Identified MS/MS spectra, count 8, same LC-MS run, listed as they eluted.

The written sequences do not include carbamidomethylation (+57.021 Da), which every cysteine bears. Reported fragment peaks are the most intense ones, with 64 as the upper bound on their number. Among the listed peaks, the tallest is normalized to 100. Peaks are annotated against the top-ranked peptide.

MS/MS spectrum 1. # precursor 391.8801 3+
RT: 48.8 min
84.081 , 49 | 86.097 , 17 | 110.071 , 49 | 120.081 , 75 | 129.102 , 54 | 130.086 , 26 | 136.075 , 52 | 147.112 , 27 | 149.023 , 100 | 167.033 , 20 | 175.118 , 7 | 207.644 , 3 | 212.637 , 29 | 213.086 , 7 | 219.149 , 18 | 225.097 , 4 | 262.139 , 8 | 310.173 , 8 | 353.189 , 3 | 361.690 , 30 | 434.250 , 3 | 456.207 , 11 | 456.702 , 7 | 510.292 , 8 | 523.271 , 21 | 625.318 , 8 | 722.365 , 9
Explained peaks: 84.081 = imm K-NH3, 86.097 = imm L/I, 110.071 = imm H, 129.102 = y1-H2O+, 130.086 = y1-NH3+, 136.075 = imm Y, 147.112 = y1+, 225.097 = b2+, 310.173 = y2+, 353.189 = b3+, 361.690 = y6++, 434.250 = b4-H2O+, 510.292 = y4+, 625.318 = y5+, 722.365 = y6+
Top candidate: HSKVPDSLYK - 0.99
Species: Pseudomonas putida
Precursor neutral mass: 1172.618 Da
Order not fixed by the main ion series: H1-S2, S7-L8

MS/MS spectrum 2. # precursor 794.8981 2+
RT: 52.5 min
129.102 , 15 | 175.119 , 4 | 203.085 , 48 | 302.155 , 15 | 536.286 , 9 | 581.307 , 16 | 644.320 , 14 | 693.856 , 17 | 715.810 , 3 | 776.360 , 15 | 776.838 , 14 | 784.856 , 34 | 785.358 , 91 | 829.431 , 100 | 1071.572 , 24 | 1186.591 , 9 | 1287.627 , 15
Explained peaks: 175.119 = y1+, 203.085 = b2+, 302.155 = b3+, 536.286 = y10++, 644.320 = y12++, 693.856 = y13++, 829.431 = y7+, 1071.572 = y10+, 1186.591 = y11+, 1287.627 = y12+
Top candidate: MAVTDGGKPAVSHYR - 0.90
Species: Pseudomonas putida
Precursor neutral mass: 1587.782 Da
Order not fixed by the main ion series: M1-A2, G6-K8, P9-Y14

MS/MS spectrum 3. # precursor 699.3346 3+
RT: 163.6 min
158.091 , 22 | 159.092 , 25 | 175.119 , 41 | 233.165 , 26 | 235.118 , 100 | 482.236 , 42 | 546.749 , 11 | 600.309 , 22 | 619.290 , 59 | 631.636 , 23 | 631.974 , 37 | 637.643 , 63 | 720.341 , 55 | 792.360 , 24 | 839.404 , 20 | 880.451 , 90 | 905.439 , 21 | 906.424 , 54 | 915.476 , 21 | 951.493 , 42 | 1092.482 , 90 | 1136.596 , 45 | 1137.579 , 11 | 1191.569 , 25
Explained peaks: 158.091 = a2+, 159.092 = imm W, 175.119 = y1+, 235.118 = internal PH, 482.236 = y4+, 546.749 = y9++, 619.290 = y5+, 637.643 = y17+++, 720.341 = y6+, 792.360 = b8+, 905.439 = b9+, 906.424 = y7+, 1092.482 = y9+, 1191.569 = y10+
Top candidate: NAPHTAAELVGEWTHGYSR - 0.90
Species: Pseudomonas putida
Precursor neutral mass: 2094.982 Da
Order not fixed by the main ion series: N1-A2, P3-E8, G11-E12, G16-S18

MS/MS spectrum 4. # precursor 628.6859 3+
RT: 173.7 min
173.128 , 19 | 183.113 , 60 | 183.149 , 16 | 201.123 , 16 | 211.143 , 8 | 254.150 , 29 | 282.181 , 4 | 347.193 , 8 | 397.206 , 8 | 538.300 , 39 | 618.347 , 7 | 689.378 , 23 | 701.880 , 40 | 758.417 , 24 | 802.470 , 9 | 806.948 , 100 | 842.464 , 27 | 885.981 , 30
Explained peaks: 173.128 = a2+, 183.113 = b2-H2O+, 183.149 = internal PL-CO, 201.123 = b2+, 211.143 = internal PL, 254.150 = b3-H2O+, 282.181 = internal APL, 347.193 = y3+, 397.206 = internal PLAD, 538.300 = y16+++, 618.347 = y6+, 689.378 = y7+, 701.880 = y14++, 758.417 = y15++, 802.470 = y8+, 806.948 = y16++, 842.464 = y17++, 885.981 = y18++
Top candidate: LSAPLADATNKLAASIAEK - 0.99
Species: Pseudomonas putida
Precursor neutral mass: 1883.036 Da
Order not fixed by the main ion series: A6-K11, A14-I16, A17-K19

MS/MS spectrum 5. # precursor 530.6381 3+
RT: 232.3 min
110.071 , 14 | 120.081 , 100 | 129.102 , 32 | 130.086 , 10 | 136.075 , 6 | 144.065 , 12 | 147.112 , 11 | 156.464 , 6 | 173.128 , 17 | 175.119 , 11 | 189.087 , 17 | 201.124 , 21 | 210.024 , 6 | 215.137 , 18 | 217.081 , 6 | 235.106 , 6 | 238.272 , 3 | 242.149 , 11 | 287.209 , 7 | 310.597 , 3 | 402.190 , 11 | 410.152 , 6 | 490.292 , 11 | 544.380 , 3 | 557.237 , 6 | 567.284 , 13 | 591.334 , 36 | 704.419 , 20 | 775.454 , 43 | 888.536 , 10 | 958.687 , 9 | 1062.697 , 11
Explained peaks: 129.102 = y1-H2O+, 130.086 = y1-NH3+, 147.112 = y1+, 189.087 = a2+, 217.081 = b2+, 490.292 = y4+, 591.334 = y5+, 704.419 = y6+, 775.454 = y7+, 888.536 = y8+
Top candidate: DTSLVSVIAITELTK - 0.99
Species: Pseudomonas putida
Precursor neutral mass: 1588.892 Da
Order not fixed by the main ion series: D1-T2, S3-V7, E12-T14

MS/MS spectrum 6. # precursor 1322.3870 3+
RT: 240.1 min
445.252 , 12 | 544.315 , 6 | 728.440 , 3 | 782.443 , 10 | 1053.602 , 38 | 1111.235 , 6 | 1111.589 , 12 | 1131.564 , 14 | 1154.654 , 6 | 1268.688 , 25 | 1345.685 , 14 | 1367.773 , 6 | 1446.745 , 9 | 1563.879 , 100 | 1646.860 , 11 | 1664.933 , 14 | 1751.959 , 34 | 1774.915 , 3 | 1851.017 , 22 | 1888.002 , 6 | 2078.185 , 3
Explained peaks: 445.252 = y4+, 544.315 = y5+, 728.440 = y7+, 782.443 = y15++, 1053.602 = y10+, 1131.564 = b11+, 1154.654 = y11+, 1268.688 = y12+, 1345.685 = b13+, 1367.773 = y13+, 1446.745 = b14+, 1563.879 = y15+, 1646.860 = b16+, 1664.933 = y16+, 1751.959 = y17+, 1774.915 = b18+, 1851.017 = y18+, 1888.002 = b19+, 2078.185 = y21+
Top candidate: ASREELSGSTITLTSLGALGGIVSTPVVNTPEVAIVGVNR - 0.90
Precursor neutral mass: 3964.139 Da
Order not fixed by the main ion series: A1-I11, T12-L13, S15-L16, G17-A18, G20-I22, P26-V27, P31-V33, A34-I35, G37-R40

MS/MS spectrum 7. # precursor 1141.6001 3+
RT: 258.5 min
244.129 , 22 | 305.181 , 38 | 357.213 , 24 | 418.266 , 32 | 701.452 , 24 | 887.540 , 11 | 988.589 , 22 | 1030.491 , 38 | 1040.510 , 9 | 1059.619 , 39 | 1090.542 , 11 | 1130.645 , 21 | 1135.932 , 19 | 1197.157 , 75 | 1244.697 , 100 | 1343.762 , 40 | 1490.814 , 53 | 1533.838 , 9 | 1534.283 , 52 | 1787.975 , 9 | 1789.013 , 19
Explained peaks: 244.129 = b2+, 305.181 = y3+, 357.213 = b3+, 418.266 = y4+, 701.452 = y7+, 887.540 = y8+, 988.589 = y9+, 1030.491 = b9+, 1040.510 = b19++, 1059.619 = y10+, 1130.645 = y11+, 1135.932 = precursor-NH3+++, 1197.157 = y23++, 1244.697 = y12+, 1343.762 = y13+, 1490.814 = y14+, 1787.975 = y17+
Top candidate: DKISTGNWQPHLGNSPSLFVNAATWGLLLTGK - 0.90
Species: Pseudomonas putida
Precursor neutral mass: 3421.778 Da
Order not fixed by the main ion series: D1-K2, S4-Q9, P10-S15, P16-L18, G26-L28, T30-K32

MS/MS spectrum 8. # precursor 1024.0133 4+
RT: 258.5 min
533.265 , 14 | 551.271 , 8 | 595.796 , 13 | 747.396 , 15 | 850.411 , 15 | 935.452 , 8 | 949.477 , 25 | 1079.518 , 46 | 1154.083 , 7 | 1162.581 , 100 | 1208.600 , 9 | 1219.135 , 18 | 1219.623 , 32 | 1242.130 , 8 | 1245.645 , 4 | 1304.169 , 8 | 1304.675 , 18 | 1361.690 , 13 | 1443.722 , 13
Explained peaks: 533.265 = y4+, 595.796 = b12-H2O++, 747.396 = y6+, 850.411 = b8+, 935.452 = y8+, 949.477 = b9+, 1079.518 = y10+, 1162.581 = y21++, 1208.600 = b12+, 1219.135 = y22++, 1245.645 = b24-H2O++, 1304.169 = y24++, 1304.675 = y24++ isotope, 1361.690 = y25++
Top candidate: SMGVKFEAVSTAYDGIIPALLTDKFDMIGSGMTLTQER - 0.90
Species: Pseudomonas putida
Precursor neutral mass: 4092.024 Da
Order not fixed by the main ion series: S1-A8, S10-A12, G15-I16, P18-I28, G29-S30, G31-M32, T33-L34, T35-R38

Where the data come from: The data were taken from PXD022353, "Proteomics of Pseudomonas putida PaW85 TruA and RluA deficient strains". Source species: Pseudomonas putida KT2440. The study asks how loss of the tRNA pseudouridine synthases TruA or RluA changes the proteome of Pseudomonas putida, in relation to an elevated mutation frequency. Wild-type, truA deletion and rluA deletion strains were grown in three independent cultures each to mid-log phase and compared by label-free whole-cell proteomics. Recorded for this sample: strain: PaW85 (KT2440 isogenic); material: whole cells; genotype: truA deletion; medium: M9 glucose + casamino acids; time: mid-log phase. Proteins were digested with trypsin. Mass spectrometer used: LTQ Orbitrap XL.